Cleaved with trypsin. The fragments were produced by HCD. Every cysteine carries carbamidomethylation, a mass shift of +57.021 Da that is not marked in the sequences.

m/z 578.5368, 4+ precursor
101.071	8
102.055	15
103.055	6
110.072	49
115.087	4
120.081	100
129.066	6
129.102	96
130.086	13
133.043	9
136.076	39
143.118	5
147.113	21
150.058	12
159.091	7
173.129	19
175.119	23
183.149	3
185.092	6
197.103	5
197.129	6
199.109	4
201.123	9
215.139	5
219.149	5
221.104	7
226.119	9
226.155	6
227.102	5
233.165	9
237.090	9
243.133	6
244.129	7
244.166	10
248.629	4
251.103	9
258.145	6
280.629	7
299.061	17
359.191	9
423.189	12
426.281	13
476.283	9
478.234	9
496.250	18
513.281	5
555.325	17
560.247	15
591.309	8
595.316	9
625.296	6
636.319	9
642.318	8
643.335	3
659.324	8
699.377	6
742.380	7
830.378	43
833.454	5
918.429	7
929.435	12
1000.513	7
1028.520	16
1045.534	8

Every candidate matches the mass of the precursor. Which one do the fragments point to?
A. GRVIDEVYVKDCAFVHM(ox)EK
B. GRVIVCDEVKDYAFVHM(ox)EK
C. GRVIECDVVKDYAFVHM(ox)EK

Answer: C, GRVIECDVVKDYAFVHM(ox)EK. Compare the matched b and y ions: 6 for A, 10 for B and 12 for C.

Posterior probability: 0.99
Ions assigned: 102.06 immonium E, 110.07 immonium H, 120.08 immonium F, 129.10 y1-H2O+, 130.09 y1-NH3+, 133.04 immonium C(cam), 136.08 immonium Y, 147.11 y1+, 197.10 b2-NH3+, 215.14 internal-IE-CO, 243.13 internal-IE, 244.13 internal-KD, 248.63 y4-CH4SO++, 258.15 y2-H2O+, 280.63 y4++, 359.19 y3-CH4SO+, 423.19 y3+, 426.28 b4+, 496.25 y4-CH4SO+, 555.33 b5+, 560.25 y4+, 595.32 y5-CH4SO+, 636.32 b11++, 642.32 y10++, 659.32 y5+, 830.38 b7+, 929.44 b8+, 1028.52 b9+